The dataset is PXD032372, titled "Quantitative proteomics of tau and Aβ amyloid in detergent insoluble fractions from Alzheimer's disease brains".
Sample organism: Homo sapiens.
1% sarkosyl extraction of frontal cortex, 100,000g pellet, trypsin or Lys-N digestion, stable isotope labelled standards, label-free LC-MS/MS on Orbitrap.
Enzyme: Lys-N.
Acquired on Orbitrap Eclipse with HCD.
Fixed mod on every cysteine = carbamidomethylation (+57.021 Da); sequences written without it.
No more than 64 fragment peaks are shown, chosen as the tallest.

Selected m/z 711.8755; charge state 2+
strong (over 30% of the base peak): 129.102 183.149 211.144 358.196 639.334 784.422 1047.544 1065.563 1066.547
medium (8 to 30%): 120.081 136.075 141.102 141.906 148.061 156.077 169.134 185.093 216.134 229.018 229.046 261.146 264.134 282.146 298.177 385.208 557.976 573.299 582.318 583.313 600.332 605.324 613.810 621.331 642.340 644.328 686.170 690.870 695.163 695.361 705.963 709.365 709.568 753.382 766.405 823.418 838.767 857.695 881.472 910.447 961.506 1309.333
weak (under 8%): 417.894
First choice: KSPSLSPSPPSPLE
Match probability: 0.99
Modified residues: none
Theoretical neutral mass: 1421.7402 Da
Backbone bonds with an ion: 8 of 13
Organism: Homo sapiens
Precursor neutral mass: 1421.736 Da
Residues whose order the peaks leave open: K1-S2, P3-L5, P7-S8, P10-S11
Labelled peaks: y1+ at 148.061, y2+ at 261.146, y3+ at 358.196, y6+ at 639.334, y8+ at 823.418, y9+ at 910.447, b2+ at 216.134, b6+ at 600.332, b8+ at 784.422, b9+ at 881.472, b11+ at 1065.563, y6-H2O+ at 621.331, b6-H2O+ at 582.318, b6-NH3+ at 583.313, b8-H2O+ at 766.405, b10-NH3+ at 961.506, b11-H2O+ at 1047.544, b12-NH3++ at 573.299, internal PL-CO at 183.149, internal SP at 185.093, internal PL at 211.144, internal PSP-H2O at 264.134, internal PSP at 282.146, internal PSL at 298.177, internal SPSL at 385.208